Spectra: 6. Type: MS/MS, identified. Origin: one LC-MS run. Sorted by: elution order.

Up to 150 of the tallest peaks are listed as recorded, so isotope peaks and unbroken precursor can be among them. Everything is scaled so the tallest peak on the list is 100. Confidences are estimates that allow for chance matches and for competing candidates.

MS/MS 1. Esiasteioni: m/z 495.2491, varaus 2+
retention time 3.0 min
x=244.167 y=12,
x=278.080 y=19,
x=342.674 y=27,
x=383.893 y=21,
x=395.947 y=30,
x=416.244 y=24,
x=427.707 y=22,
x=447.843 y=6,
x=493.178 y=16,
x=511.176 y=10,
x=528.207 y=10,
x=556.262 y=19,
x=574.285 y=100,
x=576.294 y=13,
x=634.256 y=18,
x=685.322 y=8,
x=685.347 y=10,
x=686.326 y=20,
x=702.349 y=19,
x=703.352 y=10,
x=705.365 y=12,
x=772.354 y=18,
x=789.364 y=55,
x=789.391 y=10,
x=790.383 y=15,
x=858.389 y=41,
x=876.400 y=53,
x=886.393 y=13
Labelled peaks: 244.17 = y2 +PK; 574.29 = y5 +ENS; 702.35 = y6 +Q; 789.36 = y7 +S; 876.40 = y8 +S; 556.26 = y5-H2O; 685.32 = y6-NH3; 342.67 = y6-H2O++; 772.35 = y7-NH3; 858.39 = y8-H2O; 703.35 = y6 iso1
Possible peptides:
* LSSQENSPK, probability 99%
Molecular formula: C40H68N12O17
Intensity explained: 58%
Measured neutral mass: 988.484 Da

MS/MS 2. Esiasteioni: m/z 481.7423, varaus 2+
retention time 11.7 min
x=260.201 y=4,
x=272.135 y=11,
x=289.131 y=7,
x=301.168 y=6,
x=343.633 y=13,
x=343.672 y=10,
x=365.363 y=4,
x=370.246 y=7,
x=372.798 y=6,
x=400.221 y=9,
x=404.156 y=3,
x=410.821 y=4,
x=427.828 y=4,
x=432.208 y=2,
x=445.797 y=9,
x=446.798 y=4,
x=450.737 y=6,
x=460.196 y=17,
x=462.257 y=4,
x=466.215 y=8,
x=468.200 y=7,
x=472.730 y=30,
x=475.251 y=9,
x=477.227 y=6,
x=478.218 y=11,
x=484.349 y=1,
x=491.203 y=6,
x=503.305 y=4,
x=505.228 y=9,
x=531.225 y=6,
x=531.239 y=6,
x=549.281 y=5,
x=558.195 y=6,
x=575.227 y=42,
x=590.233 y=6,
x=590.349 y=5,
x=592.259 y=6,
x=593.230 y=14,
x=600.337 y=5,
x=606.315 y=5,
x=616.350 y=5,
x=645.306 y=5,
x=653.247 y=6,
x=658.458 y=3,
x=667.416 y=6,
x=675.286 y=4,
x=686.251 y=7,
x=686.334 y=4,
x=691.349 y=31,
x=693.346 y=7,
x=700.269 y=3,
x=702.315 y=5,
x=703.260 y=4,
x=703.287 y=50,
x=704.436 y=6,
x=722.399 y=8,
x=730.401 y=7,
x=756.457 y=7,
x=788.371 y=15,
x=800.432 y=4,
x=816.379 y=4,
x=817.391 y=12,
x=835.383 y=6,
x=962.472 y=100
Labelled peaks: 260.20 = y2 +LK; 691.35 = y6; 272.14 = b2 +RD; 460.20 = b4 +GM; 575.23 = b5 +D; 703.29 = b6 +Q; 816.38 = b7 +L; 370.25 = y3-H2O; 788.37 = y7-H2O; 558.20 = b5-NH3; 686.25 = b6-NH3; 343.63 = b6-NH3++; 301.17 = a3; 432.21 = a4; 472.73 = precursor-H2O++; 962.47 = precursor
Possible peptides:
* RDGMDQLK, probability 98%
Molecular formula: C38H67N13O14S
Intensity explained: 54%
Measured neutral mass: 961.470 Da

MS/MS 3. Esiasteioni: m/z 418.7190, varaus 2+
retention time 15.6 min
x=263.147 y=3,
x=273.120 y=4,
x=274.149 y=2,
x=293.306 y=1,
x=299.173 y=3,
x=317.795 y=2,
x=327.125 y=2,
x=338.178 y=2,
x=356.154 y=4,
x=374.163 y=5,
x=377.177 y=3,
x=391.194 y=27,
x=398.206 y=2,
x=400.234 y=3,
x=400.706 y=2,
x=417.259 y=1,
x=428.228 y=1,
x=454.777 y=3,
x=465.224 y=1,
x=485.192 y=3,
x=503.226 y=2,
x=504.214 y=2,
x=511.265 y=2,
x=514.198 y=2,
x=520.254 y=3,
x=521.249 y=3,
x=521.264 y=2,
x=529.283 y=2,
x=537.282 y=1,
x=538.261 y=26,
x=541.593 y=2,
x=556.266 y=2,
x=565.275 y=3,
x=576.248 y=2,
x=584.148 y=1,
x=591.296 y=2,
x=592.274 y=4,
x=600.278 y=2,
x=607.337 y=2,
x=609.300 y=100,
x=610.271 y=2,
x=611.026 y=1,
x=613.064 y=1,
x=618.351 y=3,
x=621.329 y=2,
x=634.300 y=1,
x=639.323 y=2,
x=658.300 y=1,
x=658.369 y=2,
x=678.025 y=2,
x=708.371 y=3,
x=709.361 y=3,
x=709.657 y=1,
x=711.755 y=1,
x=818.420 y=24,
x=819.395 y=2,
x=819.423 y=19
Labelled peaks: 391.19 = y3 +TDR; 538.26 = y4 +F; 609.30 = y5 +A; 708.37 = y6 +V; 299.17 = b3 +QVA; 273.12 = y2-NH3; 374.16 = y3-NH3; 520.25 = y4-H2O; 591.30 = y5-H2O; 592.27 = y5-NH3; 428.23 = b4-H2O; 529.28 = b5-H2O
Possible peptides:
* QVAFTDR, probability 99%
Molecular formula: C36H57N11O12
Intensity explained: 58%
Measured neutral mass: 835.423 Da

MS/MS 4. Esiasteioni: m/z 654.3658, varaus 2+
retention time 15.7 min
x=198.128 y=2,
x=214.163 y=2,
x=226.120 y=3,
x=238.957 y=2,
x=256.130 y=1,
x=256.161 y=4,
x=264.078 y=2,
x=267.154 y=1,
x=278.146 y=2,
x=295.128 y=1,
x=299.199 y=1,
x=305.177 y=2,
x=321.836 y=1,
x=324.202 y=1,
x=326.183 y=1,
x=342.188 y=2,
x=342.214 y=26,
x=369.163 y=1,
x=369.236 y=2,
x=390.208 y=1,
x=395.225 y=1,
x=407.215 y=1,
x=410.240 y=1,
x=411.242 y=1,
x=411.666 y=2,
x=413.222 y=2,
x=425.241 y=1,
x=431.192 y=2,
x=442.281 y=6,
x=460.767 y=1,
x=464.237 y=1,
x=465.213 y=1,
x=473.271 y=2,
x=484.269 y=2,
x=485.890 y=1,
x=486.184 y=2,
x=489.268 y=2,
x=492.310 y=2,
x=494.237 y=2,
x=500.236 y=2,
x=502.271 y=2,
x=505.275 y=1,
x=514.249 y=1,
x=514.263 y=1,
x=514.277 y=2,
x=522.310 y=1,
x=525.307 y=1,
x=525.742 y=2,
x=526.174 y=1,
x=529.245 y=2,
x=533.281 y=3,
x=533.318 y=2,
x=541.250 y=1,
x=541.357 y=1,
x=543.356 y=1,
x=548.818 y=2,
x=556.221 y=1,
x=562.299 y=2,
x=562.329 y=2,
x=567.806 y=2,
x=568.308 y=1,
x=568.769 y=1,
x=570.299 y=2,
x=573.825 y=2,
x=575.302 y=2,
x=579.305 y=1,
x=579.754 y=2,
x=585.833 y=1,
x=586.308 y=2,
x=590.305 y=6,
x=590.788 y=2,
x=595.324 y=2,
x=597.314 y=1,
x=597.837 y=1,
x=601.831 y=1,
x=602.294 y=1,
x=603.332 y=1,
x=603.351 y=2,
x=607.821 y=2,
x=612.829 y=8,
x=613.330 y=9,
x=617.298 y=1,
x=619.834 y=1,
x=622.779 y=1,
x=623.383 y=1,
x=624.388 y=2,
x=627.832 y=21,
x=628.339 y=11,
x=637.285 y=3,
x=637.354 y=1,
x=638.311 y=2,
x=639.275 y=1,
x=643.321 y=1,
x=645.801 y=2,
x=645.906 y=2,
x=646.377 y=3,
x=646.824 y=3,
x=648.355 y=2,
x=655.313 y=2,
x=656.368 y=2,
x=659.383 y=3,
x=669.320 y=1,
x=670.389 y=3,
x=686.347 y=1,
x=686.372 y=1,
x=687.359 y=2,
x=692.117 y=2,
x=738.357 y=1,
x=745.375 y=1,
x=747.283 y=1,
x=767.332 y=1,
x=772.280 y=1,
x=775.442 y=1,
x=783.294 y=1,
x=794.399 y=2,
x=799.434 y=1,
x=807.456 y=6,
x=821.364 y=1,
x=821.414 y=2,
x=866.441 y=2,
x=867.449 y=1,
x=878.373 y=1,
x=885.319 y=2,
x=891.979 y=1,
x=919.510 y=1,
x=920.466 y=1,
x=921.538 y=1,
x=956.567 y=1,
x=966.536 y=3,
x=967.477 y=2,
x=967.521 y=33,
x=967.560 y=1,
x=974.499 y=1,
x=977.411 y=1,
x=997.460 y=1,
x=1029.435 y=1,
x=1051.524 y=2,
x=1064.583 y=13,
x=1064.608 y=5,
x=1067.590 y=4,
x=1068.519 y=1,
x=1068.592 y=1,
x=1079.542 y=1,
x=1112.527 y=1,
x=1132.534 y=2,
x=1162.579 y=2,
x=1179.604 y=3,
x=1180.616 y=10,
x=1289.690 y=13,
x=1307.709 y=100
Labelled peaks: 442.28 = y4; 670.39 = y6 +EV; 807.46 = y7 +H; 460.77 = y8++ +L; 1064.58 = y10 +GS; 1179.60 = y11 +D; 590.31 = y11++; 866.44 = b8; 395.23 = y7-H2O++; 1162.58 = y11-NH3; 226.12 = b2-H2O; 1307.71 = precursor; 867.45 = b8 iso1
Possible peptides:
* KDGSLHEVPAVR, probability 90%
Molecular formula: C56H94N18O18
Intensity explained: 30%
Measured neutral mass: 1306.717 Da

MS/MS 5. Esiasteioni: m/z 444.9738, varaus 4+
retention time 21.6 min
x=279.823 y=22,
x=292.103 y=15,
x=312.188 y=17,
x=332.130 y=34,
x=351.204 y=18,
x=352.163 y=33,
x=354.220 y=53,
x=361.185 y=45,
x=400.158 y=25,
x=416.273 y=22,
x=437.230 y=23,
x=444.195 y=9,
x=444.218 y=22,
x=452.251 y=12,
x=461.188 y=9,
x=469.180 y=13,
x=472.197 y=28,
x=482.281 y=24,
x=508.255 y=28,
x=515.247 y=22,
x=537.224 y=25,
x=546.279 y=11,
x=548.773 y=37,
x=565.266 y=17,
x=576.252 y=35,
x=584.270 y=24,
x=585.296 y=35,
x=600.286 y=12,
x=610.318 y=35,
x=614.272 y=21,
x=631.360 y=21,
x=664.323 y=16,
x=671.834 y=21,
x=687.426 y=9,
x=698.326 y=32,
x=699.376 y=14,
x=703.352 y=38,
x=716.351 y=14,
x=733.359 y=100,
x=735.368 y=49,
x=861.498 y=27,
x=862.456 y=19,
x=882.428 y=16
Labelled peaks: 361.19 = y3 +ADR; 508.26 = y4 +F; 733.36 = y6 +PQ; 585.30 = y10++; 735.37 = b13-H2O++; 472.20 = int(YNGH)
Possible peptides:
* PIYAYNGHKPQFADR, probability 90%
Molecular formula: C82H117N23O22
Intensity explained: 26%
Measured neutral mass: 1775.866 Da

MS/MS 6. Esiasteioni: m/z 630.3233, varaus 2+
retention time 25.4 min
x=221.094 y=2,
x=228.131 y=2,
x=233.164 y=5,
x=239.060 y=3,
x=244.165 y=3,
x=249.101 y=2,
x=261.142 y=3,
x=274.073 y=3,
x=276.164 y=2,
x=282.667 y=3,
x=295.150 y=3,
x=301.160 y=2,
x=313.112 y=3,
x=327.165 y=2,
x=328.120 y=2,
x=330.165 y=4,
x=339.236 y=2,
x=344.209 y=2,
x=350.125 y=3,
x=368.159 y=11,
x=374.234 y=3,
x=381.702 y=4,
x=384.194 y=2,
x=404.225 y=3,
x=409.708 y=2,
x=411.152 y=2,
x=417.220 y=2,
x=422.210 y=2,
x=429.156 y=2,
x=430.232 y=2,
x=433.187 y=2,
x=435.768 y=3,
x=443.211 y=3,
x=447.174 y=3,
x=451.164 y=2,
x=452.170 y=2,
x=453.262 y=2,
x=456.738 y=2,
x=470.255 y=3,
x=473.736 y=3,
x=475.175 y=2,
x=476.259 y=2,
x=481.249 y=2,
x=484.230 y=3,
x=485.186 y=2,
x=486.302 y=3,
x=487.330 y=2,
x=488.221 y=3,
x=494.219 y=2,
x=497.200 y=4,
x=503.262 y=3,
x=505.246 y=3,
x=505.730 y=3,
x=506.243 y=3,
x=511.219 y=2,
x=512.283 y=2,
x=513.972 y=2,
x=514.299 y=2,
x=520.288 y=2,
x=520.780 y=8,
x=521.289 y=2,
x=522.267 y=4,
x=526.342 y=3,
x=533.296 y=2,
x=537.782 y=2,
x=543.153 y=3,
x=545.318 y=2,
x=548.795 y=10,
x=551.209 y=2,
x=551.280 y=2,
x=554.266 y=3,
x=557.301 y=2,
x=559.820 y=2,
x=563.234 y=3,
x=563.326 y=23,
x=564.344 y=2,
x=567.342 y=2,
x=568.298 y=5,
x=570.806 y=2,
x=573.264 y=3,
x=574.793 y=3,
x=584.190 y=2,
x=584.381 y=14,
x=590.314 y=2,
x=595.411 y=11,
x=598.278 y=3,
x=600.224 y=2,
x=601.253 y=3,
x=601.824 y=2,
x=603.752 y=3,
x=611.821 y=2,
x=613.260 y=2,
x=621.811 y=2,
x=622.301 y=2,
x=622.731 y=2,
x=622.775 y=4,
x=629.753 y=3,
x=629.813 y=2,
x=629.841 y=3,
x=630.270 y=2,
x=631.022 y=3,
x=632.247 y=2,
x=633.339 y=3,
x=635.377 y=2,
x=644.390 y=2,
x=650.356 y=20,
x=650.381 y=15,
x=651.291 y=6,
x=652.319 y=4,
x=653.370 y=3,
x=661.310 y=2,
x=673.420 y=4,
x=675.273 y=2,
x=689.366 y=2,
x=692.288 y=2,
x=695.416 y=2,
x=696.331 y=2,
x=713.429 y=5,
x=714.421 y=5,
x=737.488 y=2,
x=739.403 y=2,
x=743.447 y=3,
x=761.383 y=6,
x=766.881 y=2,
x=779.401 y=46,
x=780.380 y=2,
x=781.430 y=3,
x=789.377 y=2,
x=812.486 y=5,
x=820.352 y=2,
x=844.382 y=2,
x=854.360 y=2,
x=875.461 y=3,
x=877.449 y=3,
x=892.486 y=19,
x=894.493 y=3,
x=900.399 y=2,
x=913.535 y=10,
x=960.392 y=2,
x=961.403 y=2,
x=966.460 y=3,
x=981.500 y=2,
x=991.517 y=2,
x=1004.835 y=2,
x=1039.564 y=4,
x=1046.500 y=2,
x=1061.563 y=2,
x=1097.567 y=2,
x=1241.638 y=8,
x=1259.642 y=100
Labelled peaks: 563.33 = y4; 650.36 = y5 +S; 779.40 = y6 +E; 892.49 = y7 +I; 1039.56 = y8 +F; 520.29 = y8++; 548.80 = y9++ +G; 221.09 = b2 +YG; 368.16 = b3 +F; 481.25 = b4 +I; 545.32 = y4-H2O; 633.34 = y5-NH3; 761.38 = y6-H2O; 875.46 = y7-NH3; 621.81 = precursor-NH3++; 1259.64 = precursor; 330.17 = int(IES); 417.22 = int(PYR)
Possible peptides:
* YGFIESPYRK, probability 99%
Molecular formula: C60H86N14O16
Intensity explained: 40%
Measured neutral mass: 1258.632 Da

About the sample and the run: Origin (species): Brucella abortus. Sample conditions: material: cell lysate; extract: Strep-tag affinity pull-down of MpcA (MagStrep XT beads). Proteolysis was carried out with trypsin. MS used: timsTOF Pro.